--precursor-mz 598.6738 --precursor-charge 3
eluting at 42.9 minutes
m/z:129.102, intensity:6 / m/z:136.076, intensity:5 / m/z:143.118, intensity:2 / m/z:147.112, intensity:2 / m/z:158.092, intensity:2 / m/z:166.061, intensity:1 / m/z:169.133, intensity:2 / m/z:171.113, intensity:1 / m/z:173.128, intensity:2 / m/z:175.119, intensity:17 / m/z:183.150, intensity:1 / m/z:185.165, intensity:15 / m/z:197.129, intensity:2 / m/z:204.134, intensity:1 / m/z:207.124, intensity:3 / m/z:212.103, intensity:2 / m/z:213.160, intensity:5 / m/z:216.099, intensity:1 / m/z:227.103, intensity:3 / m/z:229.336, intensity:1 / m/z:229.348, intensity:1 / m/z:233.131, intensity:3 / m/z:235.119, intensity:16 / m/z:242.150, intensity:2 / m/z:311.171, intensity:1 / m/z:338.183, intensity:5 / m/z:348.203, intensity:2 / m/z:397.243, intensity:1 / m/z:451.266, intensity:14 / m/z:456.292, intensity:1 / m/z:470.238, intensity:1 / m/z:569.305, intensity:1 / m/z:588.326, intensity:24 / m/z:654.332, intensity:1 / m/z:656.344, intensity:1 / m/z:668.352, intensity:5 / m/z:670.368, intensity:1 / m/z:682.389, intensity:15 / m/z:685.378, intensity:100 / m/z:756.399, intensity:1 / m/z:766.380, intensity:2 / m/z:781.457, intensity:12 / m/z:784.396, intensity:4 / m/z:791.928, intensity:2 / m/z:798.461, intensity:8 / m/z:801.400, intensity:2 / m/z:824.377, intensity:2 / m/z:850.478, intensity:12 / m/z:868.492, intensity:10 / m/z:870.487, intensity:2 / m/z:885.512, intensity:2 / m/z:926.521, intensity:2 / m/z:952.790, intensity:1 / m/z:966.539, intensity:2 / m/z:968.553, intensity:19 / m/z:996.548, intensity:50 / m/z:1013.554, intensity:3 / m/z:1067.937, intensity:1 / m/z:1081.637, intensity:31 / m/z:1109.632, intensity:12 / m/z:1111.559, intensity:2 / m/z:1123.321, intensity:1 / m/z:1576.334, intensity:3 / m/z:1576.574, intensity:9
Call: VLSRPEVSQLPHIYR (confidence 99%)
Modified residues: none; Formula: C81H132N24O22; Mass error: +2.7 ppm; Matched intensity: 85%; Bonds covered: 11 of 14
Peak identities:
m/z:129.102, intensity:6, ann:unassigned / m/z:136.076, intensity:5, ann:imm Y / m/z:143.118, intensity:2, ann:unassigned / m/z:147.112, intensity:2, ann:unassigned / m/z:158.092, intensity:2, ann:y1-NH3+ / m/z:166.061, intensity:1, ann:unassigned / m/z:169.133, intensity:2, ann:unassigned / m/z:171.113, intensity:1, ann:unassigned / m/z:173.128, intensity:2, ann:unassigned / m/z:175.119, intensity:17, ann:y1+ / m/z:183.150, intensity:1, ann:unassigned / m/z:185.165, intensity:15, ann:a2+ / m/z:197.129, intensity:2, ann:unassigned / m/z:204.134, intensity:1, ann:unassigned / m/z:207.124, intensity:3, ann:internal-PH-CO / m/z:212.103, intensity:2, ann:unassigned / m/z:213.160, intensity:5, ann:b2+ / m/z:216.099, intensity:1, ann:internal-SQ / m/z:227.103, intensity:3, ann:internal-PE / m/z:229.336, intensity:1, ann:unassigned / m/z:229.348, intensity:1, ann:unassigned / m/z:233.131, intensity:3, ann:unassigned / m/z:235.119, intensity:16, ann:internal-PH / m/z:242.150, intensity:2, ann:internal-QL / m/z:311.171, intensity:1, ann:unassigned / m/z:338.183, intensity:5, ann:y2+ / m/z:348.203, intensity:2, ann:internal-LPH / m/z:397.243, intensity:1, ann:unassigned / m/z:451.266, intensity:14, ann:y3+ / m/z:456.292, intensity:1, ann:b4+ / m/z:470.238, intensity:1, ann:internal-SRPE / m/z:569.305, intensity:1, ann:unassigned / m/z:588.326, intensity:24, ann:y4+ / m/z:654.332, intensity:1, ann:unassigned / m/z:656.344, intensity:1, ann:unassigned / m/z:668.352, intensity:5, ann:y5-NH3+ / m/z:670.368, intensity:1, ann:unassigned / m/z:682.389, intensity:15, ann:b6+ / m/z:685.378, intensity:100, ann:y5+ / m/z:756.399, intensity:1, ann:unassigned / m/z:766.380, intensity:2, ann:unassigned / m/z:781.457, intensity:12, ann:b7+ / m/z:784.396, intensity:4, ann:unassigned / m/z:791.928, intensity:2, ann:unassigned / m/z:798.461, intensity:8, ann:y6+ / m/z:801.400, intensity:2, ann:unassigned / m/z:824.377, intensity:2, ann:unassigned / m/z:850.478, intensity:12, ann:b8-H2O+ / m/z:868.492, intensity:10, ann:b8+ / m/z:870.487, intensity:2, ann:unassigned / m/z:885.512, intensity:2, ann:unassigned / m/z:926.521, intensity:2, ann:y7+ / m/z:952.790, intensity:1, ann:unassigned / m/z:966.539, intensity:2, ann:unassigned / m/z:968.553, intensity:19, ann:a9+ / m/z:996.548, intensity:50, ann:b9+ / m/z:1013.554, intensity:3, ann:y8+ / m/z:1067.937, intensity:1, ann:unassigned / m/z:1081.637, intensity:31, ann:a10+ / m/z:1109.632, intensity:12, ann:b10+ / m/z:1111.559, intensity:2, ann:unassigned / m/z:1123.321, intensity:1, ann:unassigned / m/z:1576.334, intensity:3, ann:unassigned / m/z:1576.574, intensity:9, ann:unassigned

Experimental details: Taxonomy: Schistosoma mansoni. Sample conditions: material: esophageal fragment; time: adult, 45 days after mouse infection. Proteins were cut into peptides with trypsin.